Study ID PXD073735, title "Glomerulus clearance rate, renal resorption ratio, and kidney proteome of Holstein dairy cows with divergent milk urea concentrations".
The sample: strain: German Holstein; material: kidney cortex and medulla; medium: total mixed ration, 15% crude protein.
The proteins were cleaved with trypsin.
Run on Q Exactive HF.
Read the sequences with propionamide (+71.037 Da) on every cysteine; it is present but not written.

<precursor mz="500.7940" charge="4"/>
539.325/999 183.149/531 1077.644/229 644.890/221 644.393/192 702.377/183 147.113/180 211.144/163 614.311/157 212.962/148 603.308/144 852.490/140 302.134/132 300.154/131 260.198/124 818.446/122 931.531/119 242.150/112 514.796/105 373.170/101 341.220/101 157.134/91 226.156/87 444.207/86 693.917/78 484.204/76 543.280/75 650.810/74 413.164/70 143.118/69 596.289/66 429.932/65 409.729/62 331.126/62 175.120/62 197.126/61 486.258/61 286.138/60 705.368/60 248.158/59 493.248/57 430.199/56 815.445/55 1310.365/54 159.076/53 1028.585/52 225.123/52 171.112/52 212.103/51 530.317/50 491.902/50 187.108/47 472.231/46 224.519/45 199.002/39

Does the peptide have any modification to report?
No.

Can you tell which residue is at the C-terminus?
Lysine, K.

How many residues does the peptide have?
It contains 18 residues.

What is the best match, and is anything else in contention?
LQSDVAVPIPKDHQVLIK
Est. probability: 0.99

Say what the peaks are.
147.113  y1
225.123  b2-NH3
242.150  b2
260.198  y2
286.138  DVA internal
302.134  SDV internal
331.126  QSD internal
341.220  QVL internal
373.170  SDVA internal
429.932  y11 3+
444.207  b4
530.317  y9-H2O 2+
539.325  y9 2+
543.280  b5
614.311  b6
644.393  y11 2+
644.890  y11 2+ iso1
693.917  y12 2+
705.368  PKDHQV internal
852.490  y7
1077.644  y9

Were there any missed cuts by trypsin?
Yes, 1: after K11.

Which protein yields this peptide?
Zeta-crystallin (CRYZ, O97764), residues 24 to 41.

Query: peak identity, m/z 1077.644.
m/z 1077.644 is due to y9, that is, the last 9 residues (PKDHQVLIK), charge 1+.

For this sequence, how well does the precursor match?
theoretical_mz=500.7939; error=+0.1 ppm.